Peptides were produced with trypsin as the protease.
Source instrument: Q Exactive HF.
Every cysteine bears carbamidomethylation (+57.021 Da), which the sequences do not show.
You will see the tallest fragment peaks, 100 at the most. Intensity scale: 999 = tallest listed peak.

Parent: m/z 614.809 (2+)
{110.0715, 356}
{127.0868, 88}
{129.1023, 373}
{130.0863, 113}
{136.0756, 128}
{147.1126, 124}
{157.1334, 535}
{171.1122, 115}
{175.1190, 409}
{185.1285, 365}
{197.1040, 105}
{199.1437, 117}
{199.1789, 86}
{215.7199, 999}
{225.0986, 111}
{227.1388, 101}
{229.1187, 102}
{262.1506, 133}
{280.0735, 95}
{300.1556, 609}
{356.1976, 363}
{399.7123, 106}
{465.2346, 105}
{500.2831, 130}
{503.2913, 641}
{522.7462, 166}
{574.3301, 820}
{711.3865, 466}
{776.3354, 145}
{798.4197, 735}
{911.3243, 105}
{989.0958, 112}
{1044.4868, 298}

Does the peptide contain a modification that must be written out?
None to report.

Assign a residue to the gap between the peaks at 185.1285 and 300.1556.
With a residue mass of 115.0269, aspartate (D) matches the gap of 115.0271.

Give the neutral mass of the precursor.
Result 1227.603 Da; calc: (m/z − 1.00728) × 2.

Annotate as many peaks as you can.
175.1190	y1 +R
503.2913	y5
574.3301	y6 +A
711.3865	y7 +H
356.1976	y7^2
798.4197	y8 +S
399.7123	y8^2
465.2346	y9^2 +M
1044.4868	y10 +D
522.7462	y10^2
185.1285	b2 +AL
300.1556	b3 +D
157.1334	a2
171.1122	internal AV
197.1040	internal SH-CO
225.0986	internal SH
229.1187	internal LD
110.0715	immonium H

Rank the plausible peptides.
ALDMSHAASAVR, 99%